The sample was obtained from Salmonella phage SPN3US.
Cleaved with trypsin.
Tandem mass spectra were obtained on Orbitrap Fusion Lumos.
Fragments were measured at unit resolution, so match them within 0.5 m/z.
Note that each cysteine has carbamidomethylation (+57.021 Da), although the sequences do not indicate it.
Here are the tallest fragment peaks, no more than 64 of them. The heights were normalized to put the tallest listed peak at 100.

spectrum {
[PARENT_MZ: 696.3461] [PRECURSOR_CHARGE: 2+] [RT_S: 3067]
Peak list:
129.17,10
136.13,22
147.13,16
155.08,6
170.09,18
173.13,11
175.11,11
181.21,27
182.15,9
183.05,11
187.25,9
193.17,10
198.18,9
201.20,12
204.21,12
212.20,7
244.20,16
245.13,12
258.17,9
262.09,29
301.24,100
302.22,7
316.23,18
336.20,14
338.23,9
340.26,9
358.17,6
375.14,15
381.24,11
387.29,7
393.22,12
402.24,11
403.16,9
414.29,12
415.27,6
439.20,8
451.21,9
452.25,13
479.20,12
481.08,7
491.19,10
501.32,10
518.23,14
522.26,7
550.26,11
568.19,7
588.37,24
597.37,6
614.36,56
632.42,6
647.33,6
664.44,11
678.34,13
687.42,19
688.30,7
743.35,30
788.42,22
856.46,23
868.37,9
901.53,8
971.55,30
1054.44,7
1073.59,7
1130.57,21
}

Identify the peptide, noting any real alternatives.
{"NM(ox)GGDITVSSLPGK": "firm"}

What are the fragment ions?
129.17 y(1)-H2O | 147.13 y(1) | 204.21 y(2) | 262.09 b(2) | 301.24 y(3) | 358.17 b(4)-H2O | 414.29 y(4) | 491.19 b(5) | 501.32 y(5) | 588.37 y(6) | 687.42 y(7) | 788.42 y(8) | 901.53 y(9) | 1130.57 y(12)

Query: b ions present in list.
b2 and b5.

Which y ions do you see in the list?
y1, y2, y3, y4, y5, y6, y7, y8, y9 and y12.

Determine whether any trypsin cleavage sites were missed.
Missed sites: 0.

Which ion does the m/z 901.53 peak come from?
The identity of the m/z 901.53 peak is y(9): the last 9 residues (ITVSSLPGK), charge 1+.